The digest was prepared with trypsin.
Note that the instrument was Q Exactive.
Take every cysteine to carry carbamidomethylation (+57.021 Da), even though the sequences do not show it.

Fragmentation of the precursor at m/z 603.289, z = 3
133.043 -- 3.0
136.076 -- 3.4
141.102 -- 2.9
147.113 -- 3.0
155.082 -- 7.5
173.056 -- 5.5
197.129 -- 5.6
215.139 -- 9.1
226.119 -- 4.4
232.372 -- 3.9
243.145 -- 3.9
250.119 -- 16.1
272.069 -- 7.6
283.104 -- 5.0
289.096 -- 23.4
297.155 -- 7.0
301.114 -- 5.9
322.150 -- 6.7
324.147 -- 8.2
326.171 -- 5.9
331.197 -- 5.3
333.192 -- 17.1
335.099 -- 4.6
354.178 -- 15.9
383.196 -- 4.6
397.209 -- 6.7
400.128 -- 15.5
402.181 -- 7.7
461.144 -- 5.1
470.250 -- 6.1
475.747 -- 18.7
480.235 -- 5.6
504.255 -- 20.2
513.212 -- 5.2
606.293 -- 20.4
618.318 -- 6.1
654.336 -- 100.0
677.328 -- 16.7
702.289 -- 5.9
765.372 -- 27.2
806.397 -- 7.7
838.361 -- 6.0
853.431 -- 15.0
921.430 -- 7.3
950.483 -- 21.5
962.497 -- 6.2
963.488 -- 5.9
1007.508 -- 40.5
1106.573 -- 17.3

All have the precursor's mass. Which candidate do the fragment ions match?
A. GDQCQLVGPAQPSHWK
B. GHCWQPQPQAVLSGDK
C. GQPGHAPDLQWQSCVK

Candidate A. Match counts for b and y ions: 14 for A, 1 for B and 1 for C.

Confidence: 99%
Annotated peaks: 654.336 (y5) | 1007.508 (y9) | 765.372 (y6-NH3) | 289.096 (int(QC)) | 950.483 (y8) | 504.255 (y9^2+) | 475.747 (y8^2+) | 1106.573 (y10) | 333.192 (y2) | 354.178 (int(GPAQ)) | 853.431 (y7) | 324.147 (int(HW)) | 402.181 (int(CQL)) | 155.082 (int(GP)) | 297.155 (int(PAQ)) | 322.150 (int(PSH)) | 470.250 (y3) | 301.114 (b3) | 702.289 (b6) | 173.056 (b2) | 461.144 (b4) | 283.104 (b3-H2O) | 226.119 (int(QP)) | 147.113 (y1) | 133.043 (immonium C(cam))